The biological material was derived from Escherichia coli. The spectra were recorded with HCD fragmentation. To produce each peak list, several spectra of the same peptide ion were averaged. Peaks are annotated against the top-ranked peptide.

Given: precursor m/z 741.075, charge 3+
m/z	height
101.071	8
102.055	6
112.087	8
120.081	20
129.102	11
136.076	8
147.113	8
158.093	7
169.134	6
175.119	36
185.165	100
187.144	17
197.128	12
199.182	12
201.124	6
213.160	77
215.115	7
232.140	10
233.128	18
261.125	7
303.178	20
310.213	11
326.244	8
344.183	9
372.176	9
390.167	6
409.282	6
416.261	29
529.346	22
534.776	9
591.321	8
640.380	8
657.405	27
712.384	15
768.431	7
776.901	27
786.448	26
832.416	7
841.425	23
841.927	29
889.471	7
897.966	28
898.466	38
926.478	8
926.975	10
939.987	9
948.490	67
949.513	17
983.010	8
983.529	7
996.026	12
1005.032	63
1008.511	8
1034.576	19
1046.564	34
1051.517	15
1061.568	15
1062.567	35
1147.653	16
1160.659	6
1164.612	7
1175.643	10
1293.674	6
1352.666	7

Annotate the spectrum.
y1 +R: 175.12
y2 +G: 232.14
y3 +A: 303.18
y4 +L: 416.26
y5 +I: 529.35
y6 +Q: 657.41
y7 +E: 786.45
y8 +Y: 949.51
y9 +P: 1046.56
y13^2: 776.90
y14^2 +E: 841.43
y15^2 +L: 897.97
y16^2 +T: 948.49
y17^2 +L: 1005.03
y18^2 +L: 1061.57
b2 +VL: 213.16
b3 +L: 326.24
b9: 1062.57
b10 +L: 1175.64
y1-NH3: 158.09
y2-NH3: 215.12
y6-NH3: 640.38
y7-H2O: 768.43
y14-H2O^2: 832.42
y17-H2O^2: 996.03
b4-H2O: 409.28
a2: 185.17
a9: 1034.58
a10: 1147.65
internal-PY-CO: 233.13
internal-PY: 261.13
internal-TLE: 344.18
internal-PYE: 390.17
immonium Q: 101.07
immonium E: 102.06
immonium R-NH3: 112.09
immonium Y: 136.08
y14^2 13C: 841.93
y15^2 13C: 898.47

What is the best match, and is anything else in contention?
VLLTLEELELPYEQILAGR and a sodium ion in place of a proton (+21.982 Da), position not fixed by the fragments
Assignment confidence: 0.99